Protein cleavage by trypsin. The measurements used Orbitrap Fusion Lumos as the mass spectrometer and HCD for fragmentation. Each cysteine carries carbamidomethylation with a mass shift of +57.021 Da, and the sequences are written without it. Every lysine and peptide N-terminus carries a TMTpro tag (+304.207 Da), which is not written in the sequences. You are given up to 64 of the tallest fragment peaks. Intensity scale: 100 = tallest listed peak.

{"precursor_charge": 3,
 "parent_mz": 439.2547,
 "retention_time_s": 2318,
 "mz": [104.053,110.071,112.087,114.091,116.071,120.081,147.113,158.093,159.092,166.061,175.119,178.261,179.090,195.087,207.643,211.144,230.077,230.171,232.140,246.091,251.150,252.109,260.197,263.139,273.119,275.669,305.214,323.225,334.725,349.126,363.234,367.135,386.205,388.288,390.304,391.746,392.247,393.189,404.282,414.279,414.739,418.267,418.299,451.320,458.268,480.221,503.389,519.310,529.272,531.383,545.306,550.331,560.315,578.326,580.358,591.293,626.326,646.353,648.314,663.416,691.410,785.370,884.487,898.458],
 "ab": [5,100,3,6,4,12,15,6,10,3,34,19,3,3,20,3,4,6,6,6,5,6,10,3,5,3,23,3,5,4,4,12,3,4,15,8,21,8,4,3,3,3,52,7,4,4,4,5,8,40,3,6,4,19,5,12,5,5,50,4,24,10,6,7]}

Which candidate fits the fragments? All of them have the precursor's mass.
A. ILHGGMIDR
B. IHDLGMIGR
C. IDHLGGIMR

ILHGGMIDR, listed as A. Match counts for b and y ions: 11 for A, 4 for B and 3 for C.

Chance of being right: 99%
Interpreted peaks:
104.053	imm M
110.071	imm H
112.087	imm R-17
158.093	y1-17
175.119	y1
195.087	internal-HG
246.091	internal-GGM
251.150	internal-LH
252.109	internal-HGG
273.119	y2-17
305.214	intact tag
334.725	b3^2
363.234	b4^2
386.205	y3-17
390.304	a1
391.746	b5^2
393.189	y7^2
418.299	b1
503.389	a2
531.383	b2
591.293	y5
648.314	y6
785.370	y7
898.458	y8